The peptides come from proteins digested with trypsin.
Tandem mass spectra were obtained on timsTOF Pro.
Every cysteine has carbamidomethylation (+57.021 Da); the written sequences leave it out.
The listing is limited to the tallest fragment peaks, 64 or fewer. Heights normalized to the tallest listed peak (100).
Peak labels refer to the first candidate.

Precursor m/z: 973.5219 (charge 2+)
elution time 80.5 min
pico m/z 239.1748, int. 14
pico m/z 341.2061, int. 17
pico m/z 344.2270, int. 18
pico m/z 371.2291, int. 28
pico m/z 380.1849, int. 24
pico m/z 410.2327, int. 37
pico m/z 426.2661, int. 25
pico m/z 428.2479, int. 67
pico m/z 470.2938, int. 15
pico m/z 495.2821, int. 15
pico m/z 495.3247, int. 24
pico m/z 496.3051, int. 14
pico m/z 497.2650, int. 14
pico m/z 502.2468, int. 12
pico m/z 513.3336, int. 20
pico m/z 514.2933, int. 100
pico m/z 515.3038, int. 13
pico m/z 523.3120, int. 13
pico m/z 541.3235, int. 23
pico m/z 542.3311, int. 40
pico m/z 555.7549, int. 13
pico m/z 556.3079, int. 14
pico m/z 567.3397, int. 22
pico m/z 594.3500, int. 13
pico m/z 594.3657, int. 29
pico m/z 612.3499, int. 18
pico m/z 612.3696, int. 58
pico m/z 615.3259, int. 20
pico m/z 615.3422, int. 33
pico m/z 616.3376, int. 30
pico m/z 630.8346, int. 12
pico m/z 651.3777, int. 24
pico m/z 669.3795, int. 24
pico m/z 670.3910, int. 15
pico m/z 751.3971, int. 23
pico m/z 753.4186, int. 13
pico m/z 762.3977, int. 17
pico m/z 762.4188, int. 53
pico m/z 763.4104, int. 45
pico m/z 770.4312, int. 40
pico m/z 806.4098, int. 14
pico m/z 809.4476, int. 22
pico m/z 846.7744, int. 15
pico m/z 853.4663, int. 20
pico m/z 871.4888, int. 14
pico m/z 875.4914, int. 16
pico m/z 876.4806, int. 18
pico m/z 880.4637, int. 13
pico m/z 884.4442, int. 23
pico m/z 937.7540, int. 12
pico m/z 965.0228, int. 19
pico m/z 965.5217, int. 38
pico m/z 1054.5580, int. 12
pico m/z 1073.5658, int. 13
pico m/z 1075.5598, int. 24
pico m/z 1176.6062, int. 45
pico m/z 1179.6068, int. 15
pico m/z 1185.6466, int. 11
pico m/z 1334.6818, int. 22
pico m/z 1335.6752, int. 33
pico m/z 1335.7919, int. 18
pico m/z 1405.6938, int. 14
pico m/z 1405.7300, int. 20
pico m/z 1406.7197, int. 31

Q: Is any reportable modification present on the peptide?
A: Modifications to report: none.

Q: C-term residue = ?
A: Arginine [R].

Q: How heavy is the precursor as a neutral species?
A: 1945.029 Da, from (m/z − 1.00728) × 2.

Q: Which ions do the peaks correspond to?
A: 514.2933: y4, 428.2479: b5, 612.3696: b7, 762.4188: y6, 1176.6062: y10, 770.4312: b9, 965.5217: precursor-NH3++ iso1, 410.2327: b5-H2O, 1335.6752: y12 iso1, 615.3422: y5, 594.3657: b7-H2O, 669.3795: b8, 651.3777: b8-H2O, 1075.5598: y9, 541.3235: b6, 751.3971: y14-NH3++, 809.4476: y15++, 1334.6818: y12, 853.4663: b10-H2O, 1405.7300: y13, 513.3336: a6, 965.0228: precursor-NH3++, 875.4914: y7, 871.4888: b10, 497.2650: y4-NH3, 880.4637: y17++, 523.3120: b6-H2O, 630.8346: y11-NH3++

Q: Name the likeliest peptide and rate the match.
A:
- SVAAVLAGTTEAIFTPLER [99%]

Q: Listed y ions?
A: y4, y5, y6, y7, y9, y10, y12, y13, y15 and y17.